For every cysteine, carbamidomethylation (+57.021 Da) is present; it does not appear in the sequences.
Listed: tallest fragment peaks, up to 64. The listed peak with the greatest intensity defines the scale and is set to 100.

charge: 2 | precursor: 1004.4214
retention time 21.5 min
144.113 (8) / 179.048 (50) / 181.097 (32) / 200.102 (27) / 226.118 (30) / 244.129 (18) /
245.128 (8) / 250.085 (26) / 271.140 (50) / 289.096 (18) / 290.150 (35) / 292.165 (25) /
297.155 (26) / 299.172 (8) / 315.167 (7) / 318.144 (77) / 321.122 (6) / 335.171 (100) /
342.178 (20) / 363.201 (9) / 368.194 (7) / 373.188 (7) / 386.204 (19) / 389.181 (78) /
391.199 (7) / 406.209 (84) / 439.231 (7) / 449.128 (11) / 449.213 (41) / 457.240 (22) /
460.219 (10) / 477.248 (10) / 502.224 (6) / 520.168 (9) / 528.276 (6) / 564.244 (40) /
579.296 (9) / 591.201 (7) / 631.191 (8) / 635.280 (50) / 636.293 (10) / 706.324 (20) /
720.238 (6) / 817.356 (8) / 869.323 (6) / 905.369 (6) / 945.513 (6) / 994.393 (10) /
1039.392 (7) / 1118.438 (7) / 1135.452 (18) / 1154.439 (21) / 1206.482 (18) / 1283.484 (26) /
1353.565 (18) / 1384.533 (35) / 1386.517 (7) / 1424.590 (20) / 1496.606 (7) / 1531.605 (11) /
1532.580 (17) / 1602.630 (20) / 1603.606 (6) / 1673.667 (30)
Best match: [Carbamyl]-YKAAFTECCQAADKAAC - likely, 65% or YK[Carbamyl]AAFTECCQAADKAAC - unlikely, 30%
The fragments leave the site open.
From protein: Albumin (ALB, P02768)
Location: 185-201
Organism: Homo sapiens
Neutral mass: 2006.828 Da
What each peak is, assuming the first: 179.048 y1+ | 250.085 y2+ | 321.122 y3+ | 449.213 y4+ | 564.244 y5+ | 635.280 y6+ | 706.324 y7+ | 994.393 y9+ | 1154.439 y10+ | 1283.484 y11+ | 1384.533 y12+ | 1531.605 y13+ | 1602.630 y14+ | 1673.667 y15+ | 335.171 b2+ | 406.209 b3+ | 477.248 b4+ | 817.356 y8-NH3+ | 318.144 b2-NH3+ | 389.181 b3-NH3+ | 460.219 b4-NH3+ | 200.102 internal QA | 244.129 internal DK | 271.140 internal QAA | 289.096 internal CQ | 290.150 internal AAF | 315.167 internal ADK | 386.204 internal AADK | 391.199 internal AAFT | 449.128 internal CCQ

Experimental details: The sample material stems from Homo sapiens. Conditions of this sample: material: lung tissue; clinical group: lung squamous cell carcinoma tumor; method: label-free LC-MS/MS, Q Exactive, basic reversed-phase fractionation; fraction: bRPLC fraction 08. Fragment ions were generated by HCD.